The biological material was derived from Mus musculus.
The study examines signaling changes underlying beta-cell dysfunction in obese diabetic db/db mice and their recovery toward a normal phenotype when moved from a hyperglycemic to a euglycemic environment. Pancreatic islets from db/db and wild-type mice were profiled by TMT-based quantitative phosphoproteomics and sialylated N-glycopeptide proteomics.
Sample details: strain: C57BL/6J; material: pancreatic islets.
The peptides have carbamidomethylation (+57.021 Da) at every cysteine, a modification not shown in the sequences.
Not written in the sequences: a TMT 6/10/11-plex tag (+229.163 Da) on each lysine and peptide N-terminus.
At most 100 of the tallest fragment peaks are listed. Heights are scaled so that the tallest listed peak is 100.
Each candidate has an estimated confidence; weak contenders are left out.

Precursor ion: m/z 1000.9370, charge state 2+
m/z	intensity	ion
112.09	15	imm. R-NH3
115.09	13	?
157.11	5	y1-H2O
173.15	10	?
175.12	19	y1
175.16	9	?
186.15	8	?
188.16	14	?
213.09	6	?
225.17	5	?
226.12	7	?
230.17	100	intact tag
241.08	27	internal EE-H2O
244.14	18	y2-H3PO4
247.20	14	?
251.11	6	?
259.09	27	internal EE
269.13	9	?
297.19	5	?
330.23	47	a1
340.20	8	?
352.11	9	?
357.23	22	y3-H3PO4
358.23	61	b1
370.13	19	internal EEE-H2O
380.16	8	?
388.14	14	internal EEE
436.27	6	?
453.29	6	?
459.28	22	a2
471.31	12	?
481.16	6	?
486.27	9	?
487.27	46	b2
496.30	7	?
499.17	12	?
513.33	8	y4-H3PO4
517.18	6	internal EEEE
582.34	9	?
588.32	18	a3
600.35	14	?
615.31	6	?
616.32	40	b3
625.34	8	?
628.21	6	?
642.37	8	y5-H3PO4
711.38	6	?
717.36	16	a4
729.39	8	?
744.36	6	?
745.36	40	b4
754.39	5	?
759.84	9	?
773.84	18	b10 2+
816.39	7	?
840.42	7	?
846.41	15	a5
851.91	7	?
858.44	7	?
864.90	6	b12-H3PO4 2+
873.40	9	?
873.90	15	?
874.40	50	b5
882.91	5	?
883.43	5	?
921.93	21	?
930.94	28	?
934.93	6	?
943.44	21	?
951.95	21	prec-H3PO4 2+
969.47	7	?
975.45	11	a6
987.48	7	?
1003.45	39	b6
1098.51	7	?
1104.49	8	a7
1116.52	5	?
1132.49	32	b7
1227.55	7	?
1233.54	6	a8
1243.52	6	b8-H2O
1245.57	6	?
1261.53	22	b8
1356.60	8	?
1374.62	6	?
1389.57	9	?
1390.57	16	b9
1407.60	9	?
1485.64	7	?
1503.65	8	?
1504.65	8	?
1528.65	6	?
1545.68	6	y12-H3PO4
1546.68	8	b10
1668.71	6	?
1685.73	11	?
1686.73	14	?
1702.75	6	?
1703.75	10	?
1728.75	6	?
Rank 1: QEEEEEEEERLS[Phospho]R (prob. 0.99)
PTMs: phosphorylation on S12
Elemental formula: C74[13C]4H127N21[15N]O37P
Protein: Chromogranin-A (Chga, P26339)
Protein's organism: Mus musculus
Measured neutral mass: 1999.859 Da
Order taken from the database: L11-S12